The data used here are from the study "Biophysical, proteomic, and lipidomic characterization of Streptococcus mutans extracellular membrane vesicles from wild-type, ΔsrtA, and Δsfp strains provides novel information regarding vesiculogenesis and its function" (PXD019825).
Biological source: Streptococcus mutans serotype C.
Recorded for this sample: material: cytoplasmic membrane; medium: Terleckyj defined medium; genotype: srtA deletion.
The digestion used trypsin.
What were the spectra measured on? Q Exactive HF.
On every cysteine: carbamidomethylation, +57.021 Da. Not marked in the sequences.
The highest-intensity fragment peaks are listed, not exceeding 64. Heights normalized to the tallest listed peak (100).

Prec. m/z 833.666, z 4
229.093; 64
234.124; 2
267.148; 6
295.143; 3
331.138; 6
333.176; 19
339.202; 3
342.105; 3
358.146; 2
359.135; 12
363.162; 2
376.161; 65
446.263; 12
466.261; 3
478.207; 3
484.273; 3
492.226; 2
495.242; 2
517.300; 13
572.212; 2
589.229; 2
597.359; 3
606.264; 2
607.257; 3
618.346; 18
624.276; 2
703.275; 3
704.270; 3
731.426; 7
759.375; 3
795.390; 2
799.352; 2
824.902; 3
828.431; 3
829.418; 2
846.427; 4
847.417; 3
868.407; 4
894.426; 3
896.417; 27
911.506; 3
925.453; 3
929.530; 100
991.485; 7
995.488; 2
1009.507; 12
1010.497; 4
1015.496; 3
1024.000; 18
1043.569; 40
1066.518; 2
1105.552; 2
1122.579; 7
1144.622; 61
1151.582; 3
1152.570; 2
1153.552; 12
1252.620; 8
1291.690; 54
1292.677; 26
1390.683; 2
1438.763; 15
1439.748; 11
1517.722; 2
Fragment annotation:
  799.352 y6
  896.417 y7 +P
  995.488 y8 +V
  1066.518 y9 +A
  1153.552 y10 +S
  1252.620 y11 +V
  1517.722 y14 +GAH
  759.375 y14(2+)
  824.902 y15(2+) +M
  868.407 y16(2+) +S
  1024.000 y19(2+) +PTI
  1105.552 y20(2+) +Y
  829.418 y22(3+) +YL
  846.427 b8
  1009.507 b9 +Y
  1122.579 b10 +L
  1015.496 y19-NH3(2+)
  828.431 b8-H2O
  991.485 b9-H2O
Peptide: LPIQYGSSYLYPTISMGAHVSAVPNHQMNR
Confidence: 90%
Molecular formula: C148H227N41O43S2
Monoisotopic mass: 3330.6278 Da
Bonds covered: 13 of 29
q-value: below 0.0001
Taxon: Streptococcus mutans